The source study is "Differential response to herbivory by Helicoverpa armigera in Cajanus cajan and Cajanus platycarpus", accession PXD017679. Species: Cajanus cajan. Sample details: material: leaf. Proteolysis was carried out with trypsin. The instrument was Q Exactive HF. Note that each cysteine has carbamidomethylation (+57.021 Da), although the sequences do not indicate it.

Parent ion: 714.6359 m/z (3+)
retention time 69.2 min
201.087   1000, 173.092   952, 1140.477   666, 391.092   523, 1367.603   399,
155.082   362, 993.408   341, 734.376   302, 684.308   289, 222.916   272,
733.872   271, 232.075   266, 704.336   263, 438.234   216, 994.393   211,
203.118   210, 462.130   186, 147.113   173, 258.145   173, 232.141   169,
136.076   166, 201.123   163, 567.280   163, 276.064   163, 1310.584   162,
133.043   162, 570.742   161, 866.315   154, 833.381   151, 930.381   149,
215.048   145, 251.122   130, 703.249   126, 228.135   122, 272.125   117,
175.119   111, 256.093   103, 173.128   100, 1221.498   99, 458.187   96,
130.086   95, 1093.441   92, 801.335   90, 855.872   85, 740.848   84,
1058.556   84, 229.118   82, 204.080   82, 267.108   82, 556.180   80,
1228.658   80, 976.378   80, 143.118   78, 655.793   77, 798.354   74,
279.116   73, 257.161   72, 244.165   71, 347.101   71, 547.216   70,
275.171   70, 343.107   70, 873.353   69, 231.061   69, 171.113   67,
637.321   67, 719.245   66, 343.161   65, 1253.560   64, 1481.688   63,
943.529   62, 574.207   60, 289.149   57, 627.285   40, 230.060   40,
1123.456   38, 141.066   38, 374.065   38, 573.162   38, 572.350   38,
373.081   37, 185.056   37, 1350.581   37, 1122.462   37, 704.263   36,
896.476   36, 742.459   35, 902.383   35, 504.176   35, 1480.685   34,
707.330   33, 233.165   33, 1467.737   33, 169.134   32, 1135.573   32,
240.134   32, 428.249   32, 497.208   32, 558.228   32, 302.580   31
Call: AEACDDLGGIFCEHEYQK, 99%
Mods: only the fixed ones
Elemental formula: C90H132N24O33S2
Theoretical neutral mass: 2140.8830 Da
Precursor mass error: +1.3 ppm
Taxon: Cajanus cajan
Precursor neutral mass: 2140.886 Da
Residues the ladder does not order: A1-E2
Interpreted peaks: 130.086 (y1-NH3) | 133.043 (immonium C(cam)) | 136.076 (immonium Y) | 143.118 (int. LG-CO) | 147.113 (y1) | 171.113 (int. LG) | 173.092 (a2) | 201.087 (b2) | 201.123 (int. DL-CO) | 204.080 (int. AC-CO) | 228.135 (int. LGG) | 229.118 (int. DL) | 231.061 (int. DD) | 232.075 (int. AC) | 257.161 (y2-H2O) | 258.145 (y2-NH3) | 267.108 (int. EH) | 272.125 (b3) | 275.171 (y2) | 276.064 (int. CD) | 343.161 (int. DLGG) | 347.101 (int. ACD) | 391.092 (int. CDD) | 438.234 (y3) | 462.130 (int. ACDD) | 497.208 (y7++) | 504.176 (int. CDDL) | 556.180 (int. CEHE) | 558.228 (int. HEYQ) | 567.280 (y4) | 570.742 (y8++) | 574.207 (int. FCEH) | 627.285 (y9++) | 655.793 (y10++) | 684.308 (y11++) | 704.336 (y5) | 740.848 (y12++) | 798.354 (y13++) | 833.381 (y6) | 855.872 (y14++) | 976.378 (y7-NH3) | 993.408 (y7) | 1122.462 (y8-H2O) | 1123.456 (y8-NH3) | 1140.477 (y8) | 1253.560 (y9) | 1310.584 (y10) | 1350.581 (y11-NH3) | 1367.603 (y11) | 1480.685 (y12)